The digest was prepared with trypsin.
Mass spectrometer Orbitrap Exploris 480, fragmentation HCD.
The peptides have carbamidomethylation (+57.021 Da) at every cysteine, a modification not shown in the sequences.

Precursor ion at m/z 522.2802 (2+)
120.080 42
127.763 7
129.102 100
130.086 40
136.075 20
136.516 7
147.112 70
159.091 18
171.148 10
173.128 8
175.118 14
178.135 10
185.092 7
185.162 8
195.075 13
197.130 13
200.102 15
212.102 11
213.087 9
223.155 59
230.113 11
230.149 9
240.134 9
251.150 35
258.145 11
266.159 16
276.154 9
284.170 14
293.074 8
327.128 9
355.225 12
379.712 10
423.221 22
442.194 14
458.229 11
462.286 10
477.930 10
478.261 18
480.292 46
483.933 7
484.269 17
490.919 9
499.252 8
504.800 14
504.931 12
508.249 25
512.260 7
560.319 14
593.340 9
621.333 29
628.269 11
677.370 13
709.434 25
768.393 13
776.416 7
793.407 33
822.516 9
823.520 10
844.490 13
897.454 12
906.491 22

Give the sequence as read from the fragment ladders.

Charge 2+ and m/z 522.2802 put the neutral mass of the precursor at 1042.546 Da.

y ladder from the C-terminus, baseline water + proton = 19.018:
y1 147.112: +128.094 = K
y2 276.154: +129.042 = E
y3 423.221: +147.067 = F
y ion 793.407: +370.186 = an unresolved gap
y ion 906.491: +113.084 = L/I
From the end of the y ladder to the whole peptide (MH+): 137.06 = H

b series, N-terminal residue first, counted from a proton (1.007):
b2 251.150: +250.143 = possibly H + L/I (order not shown)
b4 508.249: +257.099 = possibly A + W, or C(+57.02) + P, or E + Q (order not shown)
b5 621.333: +113.084 = L/I
Delta mass, final b ion to full peptide (MH+ minus water): 404.21 = an unresolved gap

These singly charged ions give only part of the sequence: HL{257.099}LFEK. L = Leu or Ile.

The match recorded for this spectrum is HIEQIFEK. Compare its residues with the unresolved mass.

The gap of 257.099 is EQ, calculated 257.101.
The whole peptide comes to 1042.545 Da, against 1042.546 measured.

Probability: 99%
Annotated peaks:
- y1 +K, 147.112
- y2 +E, 276.154
- y3 +F, 423.221
- y6 +EQI, 793.407
- y7 +I, 906.491
- b2 +HI, 251.150
- b4 +EQ, 508.249
- b5 +I, 621.333
- y1-H2O, 129.102
- y1-NH3, 130.086
- y2-H2O, 258.145
- a2, 223.155
- a5, 593.340
- Imm-F, 120.080